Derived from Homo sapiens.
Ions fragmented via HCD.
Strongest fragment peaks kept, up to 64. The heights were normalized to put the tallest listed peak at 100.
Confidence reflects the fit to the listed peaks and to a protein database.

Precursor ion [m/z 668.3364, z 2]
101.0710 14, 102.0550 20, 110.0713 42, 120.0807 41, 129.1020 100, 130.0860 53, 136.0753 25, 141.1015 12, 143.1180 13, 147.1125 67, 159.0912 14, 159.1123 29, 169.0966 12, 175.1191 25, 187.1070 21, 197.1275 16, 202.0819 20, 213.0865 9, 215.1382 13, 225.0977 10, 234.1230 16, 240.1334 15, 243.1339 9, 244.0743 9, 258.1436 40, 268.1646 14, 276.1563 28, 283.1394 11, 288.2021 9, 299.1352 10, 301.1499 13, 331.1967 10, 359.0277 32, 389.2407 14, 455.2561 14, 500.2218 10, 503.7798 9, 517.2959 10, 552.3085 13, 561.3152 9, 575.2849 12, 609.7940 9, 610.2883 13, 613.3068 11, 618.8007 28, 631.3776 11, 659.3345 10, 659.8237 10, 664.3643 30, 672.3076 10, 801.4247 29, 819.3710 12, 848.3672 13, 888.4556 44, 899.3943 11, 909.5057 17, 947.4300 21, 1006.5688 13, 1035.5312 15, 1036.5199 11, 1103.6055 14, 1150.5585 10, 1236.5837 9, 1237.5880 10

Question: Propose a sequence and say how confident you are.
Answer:
#1 VSNFSHFQIEK (99%)

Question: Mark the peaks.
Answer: 147.1125 y(1), 276.1563 y(2), 389.2407 y(3), 517.2959 y(4), 664.3643 y(5), 801.4247 y(6), 888.4556 y(7), 1035.5312 y(8), 575.2849 y(9)++, 1236.5837 y(10), 618.8007 y(10)++, 187.1070 b(2), 301.1499 b(3), 672.3076 b(6), 819.3710 b(7), 947.4300 b(8), 129.1020 y(1)-H2O, 130.0860 y(1)-NH3, 258.1436 y(2)-H2O, 609.7940 y(10)-H2O++, 610.2883 y(10)-NH3++, 169.0966 b(2)-H2O, 283.1394 b(3)-H2O, 159.1123 a(2), 659.3345 p-H2O++, 659.8237 p-NH3++, 202.0819 int. SN, 215.1382 int. IE-CO, 225.0977 int. SH, 243.1339 int. IE, 500.2218 int. SHFQ, 101.0710 immonium Q, 102.0550 immonium E, 110.0713 immonium H, 120.0807 immonium F, 1237.5880 y(10) isotope

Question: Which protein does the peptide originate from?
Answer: Aldo-keto reductase family 1 member B10 (AKR1B10, O60218), residues 159 to 169.

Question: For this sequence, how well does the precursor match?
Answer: The mass error is -2.7 ppm, as the calculated m/z is 668.3382.

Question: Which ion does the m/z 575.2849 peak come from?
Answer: Identity of m/z 575.2849: y(9)++ - the last 9 residues (NFSHFQIEK), charge 2+.

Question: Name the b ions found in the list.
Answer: b2, b3, b6, b7 and b8.